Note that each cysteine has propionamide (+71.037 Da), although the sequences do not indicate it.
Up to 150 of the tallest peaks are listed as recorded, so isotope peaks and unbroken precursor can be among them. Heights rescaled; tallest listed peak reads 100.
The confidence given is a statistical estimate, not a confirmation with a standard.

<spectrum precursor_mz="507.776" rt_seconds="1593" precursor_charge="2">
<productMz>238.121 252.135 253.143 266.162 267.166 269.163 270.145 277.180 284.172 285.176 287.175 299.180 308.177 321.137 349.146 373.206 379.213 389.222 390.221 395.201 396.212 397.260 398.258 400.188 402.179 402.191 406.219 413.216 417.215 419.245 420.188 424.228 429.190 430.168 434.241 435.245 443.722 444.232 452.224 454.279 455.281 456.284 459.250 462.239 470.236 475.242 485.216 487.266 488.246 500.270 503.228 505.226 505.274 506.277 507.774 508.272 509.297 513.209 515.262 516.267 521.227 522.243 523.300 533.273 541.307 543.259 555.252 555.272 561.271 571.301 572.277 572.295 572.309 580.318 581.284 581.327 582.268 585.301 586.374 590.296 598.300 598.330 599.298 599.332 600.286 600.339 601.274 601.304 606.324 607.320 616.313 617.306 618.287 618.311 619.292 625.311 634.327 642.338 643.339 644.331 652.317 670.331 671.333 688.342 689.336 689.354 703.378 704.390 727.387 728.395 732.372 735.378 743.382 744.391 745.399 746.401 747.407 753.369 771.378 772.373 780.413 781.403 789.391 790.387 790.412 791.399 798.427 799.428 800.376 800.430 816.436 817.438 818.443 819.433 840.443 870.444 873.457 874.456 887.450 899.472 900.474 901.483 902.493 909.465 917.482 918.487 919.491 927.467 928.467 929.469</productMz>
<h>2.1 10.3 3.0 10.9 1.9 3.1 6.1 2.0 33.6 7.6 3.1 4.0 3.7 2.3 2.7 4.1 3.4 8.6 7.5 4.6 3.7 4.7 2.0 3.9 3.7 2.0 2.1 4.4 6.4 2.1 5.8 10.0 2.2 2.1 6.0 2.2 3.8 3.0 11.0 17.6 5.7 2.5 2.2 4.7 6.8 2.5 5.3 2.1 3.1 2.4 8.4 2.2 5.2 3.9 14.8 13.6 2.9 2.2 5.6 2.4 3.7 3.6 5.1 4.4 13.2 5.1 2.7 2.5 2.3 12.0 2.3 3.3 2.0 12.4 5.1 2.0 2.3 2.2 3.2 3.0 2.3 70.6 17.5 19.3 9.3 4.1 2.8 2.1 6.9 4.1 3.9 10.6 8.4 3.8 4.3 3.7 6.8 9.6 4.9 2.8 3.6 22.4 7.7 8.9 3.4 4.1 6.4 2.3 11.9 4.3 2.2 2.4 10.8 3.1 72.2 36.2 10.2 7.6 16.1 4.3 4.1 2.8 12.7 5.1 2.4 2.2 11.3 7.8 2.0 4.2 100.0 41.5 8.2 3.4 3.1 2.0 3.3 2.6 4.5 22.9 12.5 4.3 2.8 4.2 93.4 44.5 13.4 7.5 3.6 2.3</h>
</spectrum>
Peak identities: 816.436 y8 | 917.482 y9 | 745.399 y7 | 598.330 y6 | 918.487 y9 13C | 817.438 y8 13C | 746.401 y7 13C | 284.172 y2 | 899.472 y9-H2O | 599.332 y6 13C | 454.279 y4 | 507.774 p++ | 508.272 p++ 13C | 919.491 y9 13C2 | 541.307 y5 | 900.474 y9-H2O 13C | 580.318 y6-H2O | 727.387 y7-H2O | 798.427 y8-H2O | 266.162 y2-H2O | 252.135 b3-H2O | 747.407 y7 13C2 | 600.286 b7-H2O | 618.287 b7 | 818.443 y8 13C2 | 799.428 y8-H2O 13C | 285.176 y2 13C | 417.215 b4 | 270.145 b3 | 455.281 y4 13C | 543.259 b6-H2O | 523.300 y5-H2O | 397.260 y3 | 395.201 int SGIH | 533.273 a6 | 728.395 y7-H2O 13C | 901.483 y9-H2O 13C2 | 619.292 b7 13C | 800.430 y8-H2O 13C2 | 373.206 y7++ | 600.339 y6 13C2 | 590.296 a7 | 902.493 y9-H2O 13C3 | 456.284 y4 13C2 | 561.271 b6 | 459.250 y9++ | 267.166 y2-H2O 13C
Best hit: PTAFGSGIHK (0.99)
Elemental formula: C46H71N13O13
Theoretical neutral mass: 1013.5294 Da
Explained intensity: 63%
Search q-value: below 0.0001
Source protein: Hyaluronan and proteoglycan link protein 1 (HAPLN1, P10915)
Peptide ends: one end was not made by the enzyme

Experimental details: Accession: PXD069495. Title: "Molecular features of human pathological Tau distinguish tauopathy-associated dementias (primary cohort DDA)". The origin of the sample is Homo sapiens. Sample details: material: cerebral cortex; clinical group: Alzheimer disease; extract: sarkosyl-insoluble fraction. Digestion of the proteins employed trypsin. The instrument in this experiment was timsTOF Pro.